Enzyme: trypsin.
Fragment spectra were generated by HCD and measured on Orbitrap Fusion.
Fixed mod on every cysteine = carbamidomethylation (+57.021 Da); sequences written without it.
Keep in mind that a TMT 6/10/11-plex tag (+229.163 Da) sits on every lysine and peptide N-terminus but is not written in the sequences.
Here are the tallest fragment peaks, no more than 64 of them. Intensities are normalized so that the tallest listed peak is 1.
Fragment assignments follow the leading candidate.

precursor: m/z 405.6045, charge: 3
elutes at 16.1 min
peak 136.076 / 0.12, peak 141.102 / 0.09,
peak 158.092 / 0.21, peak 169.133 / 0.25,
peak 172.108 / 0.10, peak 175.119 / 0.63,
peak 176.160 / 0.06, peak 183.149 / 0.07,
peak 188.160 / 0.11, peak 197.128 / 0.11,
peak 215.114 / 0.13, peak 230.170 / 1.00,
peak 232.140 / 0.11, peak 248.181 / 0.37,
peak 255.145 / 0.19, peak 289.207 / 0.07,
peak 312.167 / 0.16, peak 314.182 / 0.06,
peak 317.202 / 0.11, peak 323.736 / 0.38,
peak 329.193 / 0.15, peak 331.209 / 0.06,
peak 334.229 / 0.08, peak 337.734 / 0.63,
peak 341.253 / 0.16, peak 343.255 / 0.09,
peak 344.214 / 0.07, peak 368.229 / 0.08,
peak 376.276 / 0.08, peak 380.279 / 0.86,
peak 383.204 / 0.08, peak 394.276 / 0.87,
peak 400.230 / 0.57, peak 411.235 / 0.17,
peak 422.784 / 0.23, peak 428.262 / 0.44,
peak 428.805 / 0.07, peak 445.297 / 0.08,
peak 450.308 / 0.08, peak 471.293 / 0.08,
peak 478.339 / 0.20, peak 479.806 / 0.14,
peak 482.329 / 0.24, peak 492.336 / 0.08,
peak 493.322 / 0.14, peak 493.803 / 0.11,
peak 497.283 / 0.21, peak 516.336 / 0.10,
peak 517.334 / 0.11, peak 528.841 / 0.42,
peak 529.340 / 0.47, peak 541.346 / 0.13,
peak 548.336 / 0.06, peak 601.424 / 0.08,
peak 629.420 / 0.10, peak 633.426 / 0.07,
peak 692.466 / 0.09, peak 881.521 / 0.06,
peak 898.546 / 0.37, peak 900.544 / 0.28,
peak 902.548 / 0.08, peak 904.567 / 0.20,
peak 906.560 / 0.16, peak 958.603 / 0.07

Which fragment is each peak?
ion	m/z
intact tag	230.170
b3(2+)	394.276
y1	175.119
b2(2+)	337.734
y4	428.262
y1-NH3	158.092
y4-NH3	411.235
y5	541.346
y2-NH3	215.114
y2	232.140
b1	317.202
b5(2+)	492.336
a1	289.207
y3-NH3	314.182
y3	331.209

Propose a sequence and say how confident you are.
SKLPVGR
Match confidence: 99%